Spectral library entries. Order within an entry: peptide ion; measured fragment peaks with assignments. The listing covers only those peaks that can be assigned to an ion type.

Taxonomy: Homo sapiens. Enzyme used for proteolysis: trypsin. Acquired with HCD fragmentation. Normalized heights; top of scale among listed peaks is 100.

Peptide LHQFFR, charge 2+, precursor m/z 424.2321
#1 [110.071,37%] H immonium
#2 [120.081,9%] F immonium
#3 [158.092,3%] y1-17
#4 [175.119,21%] y1
#5 [223.155,17%] a2
#6 [251.150,50%] b2
#7 [266.124,5%] int. HQ
#8 [305.160,3%] y2-17
#9 [322.187,6%] y2
#10 [367.690,70%] y5^2
#11 [379.209,7%] b3
#12 [415.720,2%] p-17^2
#13 [469.255,30%] y3
#14 [579.304,9%] y4-18
#15 [580.292,12%] y4-17
#16 [597.314,100%] y4
#17 [734.372,8%] y5
Probability: 0.95

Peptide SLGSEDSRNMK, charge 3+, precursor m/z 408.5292
#1 [102.056,8%] E immonium
#2 [104.054,3%] M immonium
#3 [117.066,5%] int. GS-28
#4 [127.051,4%] int. GS-18
#5 [129.103,21%] y1-18
#6 [130.087,12%] y1-17
#7 [145.061,7%] int. GS
#8 [147.113,19%] y1
#9 [173.129,100%] a2
#10 [189.088,3%] int. SE-28
#11 [199.072,2%] int. SE-18
#12 [201.124,11%] b2
#13 [217.083,2%] int. SE
#14 [278.154,2%] y2
#15 [318.169,10%] y5^2
#16 [375.683,3%] y6^2
#17 [431.199,3%] y7-18^2
#18 [440.205,6%] y7^2
#19 [483.720,11%] y8^2
#20 [489.222,2%] int. SRNM
#21 [503.225,7%] y9-18^2
#22 [512.231,51%] y9^2
#23 [568.774,2%] y10^2
#24 [618.307,2%] y5-17
#25 [635.331,9%] y5
#26 [732.345,2%] y6-18
#27 [733.334,3%] y6-17
#28 [750.358,9%] y6
#29 [879.404,5%] y7
Probability: 0.99

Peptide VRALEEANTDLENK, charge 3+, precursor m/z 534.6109
#1 [102.056,23%] E immonium
#2 [120.081,11%] b2-17^2
#3 [129.103,28%] y1-18
#4 [130.086,10%] y1-17
#5 [147.113,18%] y1
#6 [239.150,6%] b2-17
#7 [244.130,5%] y2-17
#8 [261.156,38%] y2
#9 [372.188,16%] y3-18
#10 [390.199,11%] y3
#11 [408.695,6%] y7-17^2
#12 [412.303,6%] a4
#13 [440.299,32%] b4
#14 [503.284,34%] y4
#15 [541.271,7%] b10-18^2
#16 [541.346,6%] a5
#17 [569.342,54%] b5
#18 [618.311,32%] y5
#19 [670.393,20%] a6
#20 [698.385,100%] b6
#21 [719.358,25%] y6
#22 [741.425,13%] a7
#23 [769.422,41%] b7
#24 [815.388,13%] y7-18
#25 [816.377,18%] y7-17
#26 [833.398,18%] y7
#27 [883.465,24%] b8
#28 [887.413,5%] y8-17
Probability: 0.99